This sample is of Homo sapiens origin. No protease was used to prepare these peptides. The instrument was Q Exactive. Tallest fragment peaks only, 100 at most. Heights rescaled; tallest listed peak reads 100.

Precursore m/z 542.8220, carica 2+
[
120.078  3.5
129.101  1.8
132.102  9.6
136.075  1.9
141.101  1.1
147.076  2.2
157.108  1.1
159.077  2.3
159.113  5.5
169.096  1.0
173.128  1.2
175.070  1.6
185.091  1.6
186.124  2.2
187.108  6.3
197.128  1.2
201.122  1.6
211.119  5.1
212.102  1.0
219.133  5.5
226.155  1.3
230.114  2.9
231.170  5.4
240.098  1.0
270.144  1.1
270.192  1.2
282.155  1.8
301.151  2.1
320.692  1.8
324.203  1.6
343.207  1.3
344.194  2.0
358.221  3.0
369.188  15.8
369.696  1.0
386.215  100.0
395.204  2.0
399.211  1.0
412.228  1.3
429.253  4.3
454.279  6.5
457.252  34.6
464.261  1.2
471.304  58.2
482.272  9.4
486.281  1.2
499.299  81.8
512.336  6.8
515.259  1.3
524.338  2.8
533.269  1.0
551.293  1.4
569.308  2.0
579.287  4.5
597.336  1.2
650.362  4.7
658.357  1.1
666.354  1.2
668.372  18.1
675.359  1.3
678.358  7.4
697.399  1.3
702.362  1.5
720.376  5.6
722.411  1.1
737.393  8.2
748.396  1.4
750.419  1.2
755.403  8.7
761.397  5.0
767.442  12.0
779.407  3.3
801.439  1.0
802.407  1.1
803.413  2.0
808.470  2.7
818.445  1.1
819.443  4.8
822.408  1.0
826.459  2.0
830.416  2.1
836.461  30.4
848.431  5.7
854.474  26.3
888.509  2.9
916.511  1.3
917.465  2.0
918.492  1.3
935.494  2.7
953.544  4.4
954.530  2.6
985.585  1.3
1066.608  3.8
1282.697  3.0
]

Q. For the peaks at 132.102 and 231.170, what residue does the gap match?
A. Difference 99.068, in line with valine (V) (residue mass 99.068).

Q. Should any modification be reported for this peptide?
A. No modification to report.

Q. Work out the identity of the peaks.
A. y1 +L (132.102) | y2 +V (231.170) | y9 (888.509) | b2 +VP (197.128) | b6 (597.336) | b7 +A (668.372) | b8 +V (767.442) | b9 +S (854.474) | b10 +V (953.544) | b7-H2O (650.362) | b8-NH3 (750.419) | b9-H2O (836.461)

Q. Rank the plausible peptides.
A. VPKGNTAVSVL
Estimated probability: 0.99
Other candidates: n/a

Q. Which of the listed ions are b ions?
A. b2, b6, b7, b8, b9 and b10.

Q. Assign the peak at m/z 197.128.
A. At m/z 197.128: b2, corresponding to the first 2 residues (VP), charge 1+.

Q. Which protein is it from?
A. Secretory carrier-associated membrane protein 3 (SCAMP3, O14828), residues 268 to 278.